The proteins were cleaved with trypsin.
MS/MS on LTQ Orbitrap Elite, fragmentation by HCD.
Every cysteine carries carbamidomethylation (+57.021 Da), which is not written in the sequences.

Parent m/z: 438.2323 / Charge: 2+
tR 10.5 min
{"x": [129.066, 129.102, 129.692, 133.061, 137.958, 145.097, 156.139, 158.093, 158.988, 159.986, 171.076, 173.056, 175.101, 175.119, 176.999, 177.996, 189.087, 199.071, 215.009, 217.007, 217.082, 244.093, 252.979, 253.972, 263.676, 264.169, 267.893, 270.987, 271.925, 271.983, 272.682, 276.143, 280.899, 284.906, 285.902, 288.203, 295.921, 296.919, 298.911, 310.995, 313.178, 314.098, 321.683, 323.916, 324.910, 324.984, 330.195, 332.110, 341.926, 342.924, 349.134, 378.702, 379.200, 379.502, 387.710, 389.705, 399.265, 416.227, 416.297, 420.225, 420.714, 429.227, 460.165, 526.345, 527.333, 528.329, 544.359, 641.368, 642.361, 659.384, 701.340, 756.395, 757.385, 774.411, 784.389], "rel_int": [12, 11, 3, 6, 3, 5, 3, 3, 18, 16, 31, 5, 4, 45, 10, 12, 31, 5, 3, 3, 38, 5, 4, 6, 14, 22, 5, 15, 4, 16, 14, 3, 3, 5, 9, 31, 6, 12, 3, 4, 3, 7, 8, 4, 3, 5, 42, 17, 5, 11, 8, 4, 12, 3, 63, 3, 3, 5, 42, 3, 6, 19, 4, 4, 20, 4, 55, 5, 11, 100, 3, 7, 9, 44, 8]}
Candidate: TDDQKLR
Estimated probability: 99%
Alternatives: n/a
Observed mass: 874.450 Da
Fragment assignments: y1-NH3 158.093, y1 175.119, a2 189.087, b2-H2O 199.071, b2 217.082, int DQ 244.093, y4-NH3^2+ 264.169, y4^2+ 272.682, y2 288.203, b3-H2O 314.098, y5-NH3^2+ 321.683, y5^2+ 330.195, b3 332.110, y6-H2O^2+ 378.702, y6-NH3^2+ 379.200, y6^2+ 387.710, y3 416.297, precursor-H2O^2+ 429.227, b4 460.165, y4-H2O 526.345, y4-NH3 527.333, y4 544.359, y5-H2O 641.368, y5-NH3 642.361, y5 659.384, b6 701.340, y6-H2O 756.395, y6-NH3 757.385, y6 774.411